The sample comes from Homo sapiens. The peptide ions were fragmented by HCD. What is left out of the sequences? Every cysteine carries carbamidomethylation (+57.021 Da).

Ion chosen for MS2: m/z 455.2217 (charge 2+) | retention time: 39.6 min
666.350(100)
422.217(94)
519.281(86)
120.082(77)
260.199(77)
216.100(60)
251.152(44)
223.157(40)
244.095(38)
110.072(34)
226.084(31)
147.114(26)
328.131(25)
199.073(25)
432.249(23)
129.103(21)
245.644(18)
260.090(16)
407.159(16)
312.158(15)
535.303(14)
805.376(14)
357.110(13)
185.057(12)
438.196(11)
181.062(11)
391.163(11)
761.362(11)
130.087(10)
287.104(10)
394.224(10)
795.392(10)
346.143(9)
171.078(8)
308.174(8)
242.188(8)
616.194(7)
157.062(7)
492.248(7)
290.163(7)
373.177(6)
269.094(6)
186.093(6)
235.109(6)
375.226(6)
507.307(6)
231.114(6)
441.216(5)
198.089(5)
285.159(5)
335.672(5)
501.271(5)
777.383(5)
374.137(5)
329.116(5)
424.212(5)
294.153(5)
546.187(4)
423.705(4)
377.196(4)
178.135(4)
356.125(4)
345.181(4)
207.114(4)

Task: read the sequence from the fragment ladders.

Precursor: m/z 455.2217; charge: 2+; neutral mass: 908.429 Da.

For the y series, read from the C-terminus and start from water plus a proton (19.018):
y1 147.114: +128.096 = K
y2 260.199: +113.085 = L/I
y3 375.226: +115.027 = D
y4 432.249: +57.023 = G
y5 519.281: +87.032 = S
y6 666.350: +147.069 = F
y7 795.392: +129.042 = E
Final y -> MH+: 114.04 = N

The b-ion series, read from the N-terminus, with a start of 1.007 (one proton):
b2 244.095: +243.088 = a mass that would fit D + Q, or E + N, or G + W
b3 391.163: +147.068 = F

This spectrum was matched to NEFSGDLK, which has a computed mass of 908.424 Da. The ladders do not distinguish L from I.

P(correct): 0.99
Annotated peaks:
| m/z | ion |
|---|---|
| 147.114 | y1 |
| 260.199 | y2 |
| 375.226 | y3 |
| 432.249 | y4 |
| 519.281 | y5 |
| 666.350 | y6 |
| 795.392 | y7 |
| 244.095 | b2 |
| 391.163 | b3 |
| 129.103 | y1-18 |
| 130.087 | y1-17 |
| 242.188 | y2-18 |
| 501.271 | y5-18 |
| 777.383 | y7-18 |
| 226.084 | b2-18 |
| 374.137 | b3-17 |
| 216.100 | a2 |
| 207.114 | internal FS-28 |
| 235.109 | internal FS |
| 260.090 | internal SGD |
| 373.177 | internal SGDL |
| 407.159 | internal FSGD |
| 120.082 | immonium F |